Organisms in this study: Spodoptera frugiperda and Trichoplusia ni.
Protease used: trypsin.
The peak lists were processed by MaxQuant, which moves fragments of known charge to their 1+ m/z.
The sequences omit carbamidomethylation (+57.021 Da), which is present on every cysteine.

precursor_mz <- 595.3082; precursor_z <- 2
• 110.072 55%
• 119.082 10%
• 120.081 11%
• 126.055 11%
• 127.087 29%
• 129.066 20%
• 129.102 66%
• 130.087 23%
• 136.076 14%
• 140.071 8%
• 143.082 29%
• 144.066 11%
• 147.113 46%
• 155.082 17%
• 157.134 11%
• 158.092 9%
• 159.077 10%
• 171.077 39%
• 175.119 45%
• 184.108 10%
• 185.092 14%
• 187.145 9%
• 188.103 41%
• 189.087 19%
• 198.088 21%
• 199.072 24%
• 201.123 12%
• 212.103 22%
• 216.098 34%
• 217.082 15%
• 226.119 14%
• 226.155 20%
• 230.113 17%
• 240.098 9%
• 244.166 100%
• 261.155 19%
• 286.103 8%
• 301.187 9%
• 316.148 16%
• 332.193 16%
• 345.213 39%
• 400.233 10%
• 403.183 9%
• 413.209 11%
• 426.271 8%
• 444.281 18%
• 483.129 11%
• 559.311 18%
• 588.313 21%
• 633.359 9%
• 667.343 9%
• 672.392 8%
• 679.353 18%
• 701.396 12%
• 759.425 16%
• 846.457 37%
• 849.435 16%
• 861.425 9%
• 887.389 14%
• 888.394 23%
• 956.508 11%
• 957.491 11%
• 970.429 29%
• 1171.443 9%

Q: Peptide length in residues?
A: Residues: 11.

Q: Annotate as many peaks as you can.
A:
- y1, 147.11
- y2, 244.17
- y3, 345.21
- y4, 444.28
- y5, 559.31
- y6, 672.39
- y7, 759.43
- y8, 846.46
- b2, 216.10
- y1-18, 129.10
- y1-17, 130.09
- y2-18, 226.16
- y4-18, 426.27
- y9-18, 956.51
- y9-17, 957.49
- b2-18, 198.09
- b2-17, 199.07
- a2, 188.10
- int(SLD), 316.15
- int(SSLD), 403.18

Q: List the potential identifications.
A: NTQSSLDVTPK (high, 99%)

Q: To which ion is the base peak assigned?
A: It is y2 at m/z 244.166: the last 2 residues (PK), charge 1+.

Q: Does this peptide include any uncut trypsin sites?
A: None.

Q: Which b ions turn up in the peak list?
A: b2.

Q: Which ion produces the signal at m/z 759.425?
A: The ion observed at m/z 759.425 is y7. It represents the last 7 residues (SLDVTPK), charge 1+.